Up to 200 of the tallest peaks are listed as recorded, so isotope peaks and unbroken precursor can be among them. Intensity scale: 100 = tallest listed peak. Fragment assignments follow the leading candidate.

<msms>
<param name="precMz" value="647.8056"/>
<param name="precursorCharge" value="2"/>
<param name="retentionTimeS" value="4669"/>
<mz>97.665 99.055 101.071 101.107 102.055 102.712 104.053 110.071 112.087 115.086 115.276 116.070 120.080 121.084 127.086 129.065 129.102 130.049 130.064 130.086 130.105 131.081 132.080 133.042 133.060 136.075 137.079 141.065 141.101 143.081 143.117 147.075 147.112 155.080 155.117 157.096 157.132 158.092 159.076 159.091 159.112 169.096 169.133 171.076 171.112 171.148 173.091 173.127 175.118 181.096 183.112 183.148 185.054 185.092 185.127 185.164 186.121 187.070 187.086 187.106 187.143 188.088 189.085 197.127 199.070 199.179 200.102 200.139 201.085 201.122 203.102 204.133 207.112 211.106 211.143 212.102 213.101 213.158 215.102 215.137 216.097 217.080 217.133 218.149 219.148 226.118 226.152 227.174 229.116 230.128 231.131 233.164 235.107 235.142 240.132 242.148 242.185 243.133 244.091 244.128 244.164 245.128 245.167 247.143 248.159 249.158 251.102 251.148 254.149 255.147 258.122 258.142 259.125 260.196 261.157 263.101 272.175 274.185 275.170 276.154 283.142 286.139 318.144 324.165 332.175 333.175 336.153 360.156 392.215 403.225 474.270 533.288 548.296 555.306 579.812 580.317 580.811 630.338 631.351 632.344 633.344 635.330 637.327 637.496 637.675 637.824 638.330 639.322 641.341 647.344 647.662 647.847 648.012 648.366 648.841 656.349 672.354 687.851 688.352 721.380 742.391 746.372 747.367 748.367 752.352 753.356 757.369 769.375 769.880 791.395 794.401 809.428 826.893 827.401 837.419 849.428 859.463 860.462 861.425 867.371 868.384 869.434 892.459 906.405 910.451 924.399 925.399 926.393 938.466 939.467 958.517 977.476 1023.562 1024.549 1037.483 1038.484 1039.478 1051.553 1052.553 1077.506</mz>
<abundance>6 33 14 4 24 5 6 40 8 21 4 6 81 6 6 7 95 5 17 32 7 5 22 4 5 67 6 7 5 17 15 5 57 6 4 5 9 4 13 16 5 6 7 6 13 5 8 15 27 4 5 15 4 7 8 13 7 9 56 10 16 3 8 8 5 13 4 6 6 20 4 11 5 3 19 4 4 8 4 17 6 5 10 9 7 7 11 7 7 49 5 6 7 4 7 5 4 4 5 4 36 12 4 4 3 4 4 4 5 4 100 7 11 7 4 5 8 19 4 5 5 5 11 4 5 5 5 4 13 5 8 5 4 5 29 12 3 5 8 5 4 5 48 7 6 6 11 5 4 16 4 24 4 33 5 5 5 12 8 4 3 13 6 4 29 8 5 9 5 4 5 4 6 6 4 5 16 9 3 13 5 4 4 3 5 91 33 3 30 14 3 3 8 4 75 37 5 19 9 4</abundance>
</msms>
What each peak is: 175.118 y1, 274.185 y2, 403.225 y3, 637.327 y5, 752.352 y6, 867.371 y7, 924.399 y8, 1037.483 y9, 258.122 b2, 158.092 y1-NH3, 230.128 a2, 286.139 internal LGD, 112.087 imm. R-NH3, 136.075 imm. Y, 159.091 imm. W, 137.079 imm. Y isotope, 231.131 a2 isotope, 259.125 b2 isotope, 753.356 y6 isotope, 925.399 y8 isotope, 1038.484 y9 isotope, 1039.478 y9 2nd isotope
Candidate sequences: {"AWLGDDYAQ(deam)VR": "98%"}
Modifications: deamidation on Q9; Precursor error: -1.8 ppm; Intensity explained: 28%; Backbone bonds with an ion: 8 of 10; Residues whose order the peaks leave open: A1-W2, Y7-A8

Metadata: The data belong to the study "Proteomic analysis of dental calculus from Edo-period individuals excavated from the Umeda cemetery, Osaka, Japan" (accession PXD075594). Proteolysis was carried out with trypsin. Acquisition details: instrument Q Exactive Plus, fragmentation HCD.